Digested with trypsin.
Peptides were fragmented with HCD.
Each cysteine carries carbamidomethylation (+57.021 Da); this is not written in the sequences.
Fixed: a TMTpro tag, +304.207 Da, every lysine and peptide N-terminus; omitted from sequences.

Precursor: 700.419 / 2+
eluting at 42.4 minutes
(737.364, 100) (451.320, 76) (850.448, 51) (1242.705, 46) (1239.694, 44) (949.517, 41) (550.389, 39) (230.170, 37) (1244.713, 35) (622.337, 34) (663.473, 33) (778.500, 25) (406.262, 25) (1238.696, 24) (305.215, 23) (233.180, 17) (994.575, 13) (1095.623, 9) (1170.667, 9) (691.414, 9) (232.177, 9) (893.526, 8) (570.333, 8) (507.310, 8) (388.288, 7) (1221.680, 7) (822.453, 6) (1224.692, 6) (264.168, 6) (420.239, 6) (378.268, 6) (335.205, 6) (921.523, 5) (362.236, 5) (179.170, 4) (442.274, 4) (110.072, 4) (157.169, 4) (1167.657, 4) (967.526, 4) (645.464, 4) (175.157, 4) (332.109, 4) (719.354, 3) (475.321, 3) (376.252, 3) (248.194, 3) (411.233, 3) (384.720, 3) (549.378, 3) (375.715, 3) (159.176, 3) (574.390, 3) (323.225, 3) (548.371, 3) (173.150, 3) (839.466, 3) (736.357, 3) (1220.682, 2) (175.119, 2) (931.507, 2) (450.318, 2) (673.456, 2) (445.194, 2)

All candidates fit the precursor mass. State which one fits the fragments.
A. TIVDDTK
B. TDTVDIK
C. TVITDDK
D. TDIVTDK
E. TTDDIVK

E. b and y ions matched: 4 for A, 6 for B, 4 for C, 4 for D and 12 for E.

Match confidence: confident
Peaks accounted for:
737.364 → b4
451.320 → y1
850.448 → b5
949.517 → b6
550.389 → y2
622.337 → b3
663.473 → y3
778.500 → y4
406.262 → b1
305.215 → cleaved tag
994.575 → y6
691.414 → precursor-H2O++
893.526 → y5
507.310 → b2
822.453 → a5
378.268 → a1
921.523 → a6
645.464 → y3-H2O
332.109 → int TDD
719.354 → b4-H2O
931.507 → b6-H2O
445.194 → int TDDI